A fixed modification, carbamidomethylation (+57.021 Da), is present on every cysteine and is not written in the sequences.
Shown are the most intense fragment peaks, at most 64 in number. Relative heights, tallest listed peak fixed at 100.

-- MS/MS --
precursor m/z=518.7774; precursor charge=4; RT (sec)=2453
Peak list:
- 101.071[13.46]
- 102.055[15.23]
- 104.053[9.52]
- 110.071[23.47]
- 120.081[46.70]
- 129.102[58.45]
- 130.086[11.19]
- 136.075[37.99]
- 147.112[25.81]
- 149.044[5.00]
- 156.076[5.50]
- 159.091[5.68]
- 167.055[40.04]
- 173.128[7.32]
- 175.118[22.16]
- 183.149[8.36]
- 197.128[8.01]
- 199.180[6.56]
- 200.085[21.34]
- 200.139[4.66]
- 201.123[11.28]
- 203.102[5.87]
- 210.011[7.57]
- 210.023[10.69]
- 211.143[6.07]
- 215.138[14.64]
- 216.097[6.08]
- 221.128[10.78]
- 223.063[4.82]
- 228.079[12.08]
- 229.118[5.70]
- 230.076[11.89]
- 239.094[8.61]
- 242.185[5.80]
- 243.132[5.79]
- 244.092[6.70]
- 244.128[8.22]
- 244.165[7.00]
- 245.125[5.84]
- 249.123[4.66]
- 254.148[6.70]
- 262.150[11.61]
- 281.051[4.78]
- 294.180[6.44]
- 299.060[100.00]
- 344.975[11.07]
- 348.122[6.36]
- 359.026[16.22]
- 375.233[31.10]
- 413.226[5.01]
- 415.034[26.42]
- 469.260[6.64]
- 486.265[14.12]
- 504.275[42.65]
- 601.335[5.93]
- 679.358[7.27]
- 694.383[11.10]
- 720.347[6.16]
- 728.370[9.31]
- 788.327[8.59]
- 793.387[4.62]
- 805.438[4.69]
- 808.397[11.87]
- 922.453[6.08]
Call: LKEEIDQLKEDNIELSR
Reliability: 90%
Modifications: none
Theoretical neutral mass: 2071.0797 Da
Precursor mass error: +0.4 ppm
Intensity explained: 19%
Backbone bonds with an ion: 5 of 16
Protein: Major antigen-like (LOC116302482, A0A6P8ILJ0)
Residues: 1407-1423
Stretches of unproven order: L1-K2, E3-I13
What each peak is: 101.071 is Q immonium, 102.055 is E immonium, 175.118 is y1, 242.185 is b2, 244.128 is y4-NH3 2+, 245.125 is y2-NH3, 262.150 is y2, 375.233 is y3, 486.265 is y4-H2O, 504.275 is y4

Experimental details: The sample originates from Actinia fragacea. Recorded for this sample: extract: SDT buffer protein extract, trypsin digest. Digest: trypsin. Acquired on Q Exactive HF.